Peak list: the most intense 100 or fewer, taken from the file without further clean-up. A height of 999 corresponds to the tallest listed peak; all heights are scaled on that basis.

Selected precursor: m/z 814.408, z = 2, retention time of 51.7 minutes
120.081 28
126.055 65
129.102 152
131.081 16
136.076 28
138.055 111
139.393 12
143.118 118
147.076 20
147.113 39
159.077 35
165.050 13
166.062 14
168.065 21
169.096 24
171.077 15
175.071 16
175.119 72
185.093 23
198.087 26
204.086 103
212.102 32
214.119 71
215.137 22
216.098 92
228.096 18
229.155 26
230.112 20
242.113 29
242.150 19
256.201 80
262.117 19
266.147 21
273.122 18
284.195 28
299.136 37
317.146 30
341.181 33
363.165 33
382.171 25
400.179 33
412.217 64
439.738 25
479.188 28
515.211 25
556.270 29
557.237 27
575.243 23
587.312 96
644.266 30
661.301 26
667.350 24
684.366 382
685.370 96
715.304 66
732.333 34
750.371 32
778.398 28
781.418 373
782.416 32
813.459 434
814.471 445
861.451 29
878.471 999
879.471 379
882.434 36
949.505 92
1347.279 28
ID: SAGTTNFAPPPPSQQK (0.99)
Mods: none; Chemical formula: C71H110N20O24; Explained intensity: 59%; Bonds covered: 9 of 15; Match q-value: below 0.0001; Taxon: Danio rerio; Measured neutral mass: 1626.801 Da; Order not shown by the fragments: S1-A2, T5-F7, P12-Q15
Explained peaks:
* 878.471 = y8
* 684.366 = y6
* 879.471 = y8 M+1
* 781.418 = y7
* 129.102 = y1-H2O
* 685.370 = y6 M+1
* 587.312 = y5
* 216.098 = b3
* 949.505 = y9
* 147.113 = y1
* 299.136 = b4-H2O
* 159.077 = b2
* 732.333 = b8-H2O
* 363.165 = TNF internal
* 400.179 = b5-H2O
* 782.416 = y7 M+1
* 212.102 = AGT-H2O internal
* 317.146 = b4
* 861.451 = y8-NH3
* 120.081 = Imm-F
* 661.301 = b7-H2O
* 198.087 = b3-H2O
* 439.738 = y8++
* 515.211 = b6-NH3
* 667.350 = y6-NH3
* 169.096 = AP internal
* 185.093 = PS internal
* 266.147 = APP internal
* 230.112 = AGT internal
* 262.117 = NF internal
* 131.081 = a2

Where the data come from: Origin (species): Danio rerio. The sample: material: whole larvae; time: 6 days post fertilization. Proteolysis was carried out with trypsin. The instrument in this experiment was Q Exactive.